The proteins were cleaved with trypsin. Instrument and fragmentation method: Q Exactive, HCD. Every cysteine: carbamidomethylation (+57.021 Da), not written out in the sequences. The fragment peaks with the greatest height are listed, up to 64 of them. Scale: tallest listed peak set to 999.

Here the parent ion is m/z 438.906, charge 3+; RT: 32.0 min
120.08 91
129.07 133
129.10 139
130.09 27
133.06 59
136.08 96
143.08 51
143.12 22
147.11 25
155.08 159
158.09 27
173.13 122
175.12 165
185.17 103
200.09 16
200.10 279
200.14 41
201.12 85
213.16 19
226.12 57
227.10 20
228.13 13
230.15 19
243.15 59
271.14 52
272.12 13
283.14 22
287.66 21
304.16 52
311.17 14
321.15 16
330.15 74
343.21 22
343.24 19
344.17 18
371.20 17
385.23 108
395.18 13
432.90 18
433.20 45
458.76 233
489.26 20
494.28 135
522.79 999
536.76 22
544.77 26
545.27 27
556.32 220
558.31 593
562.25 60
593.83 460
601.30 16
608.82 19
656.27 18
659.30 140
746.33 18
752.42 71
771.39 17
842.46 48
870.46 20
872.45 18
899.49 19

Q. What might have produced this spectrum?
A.
- GAAAGAFGRPGGAVR, 99%

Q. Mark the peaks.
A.
120.08	F immonium
129.07	b2+
143.08	int AA
155.08	int PG
158.09	y1-NH3+
175.12	y1+
200.10	b3+
228.13	int GAV
243.15	a4+
271.14	b4+
283.14	int PGGA
371.20	b9-H2O++
385.23	y8++
458.76	y9++
494.28	y10++
522.79	y11++
556.32	y6+
558.31	y12++
593.83	y13++
752.42	y8-NH3+
899.49	y9-NH3+

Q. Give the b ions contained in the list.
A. b2, b3 and b4.

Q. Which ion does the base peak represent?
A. Peak at m/z 522.79, assigned y11++: the last 11 residues (GAFGRPGGAVR), charge 2+.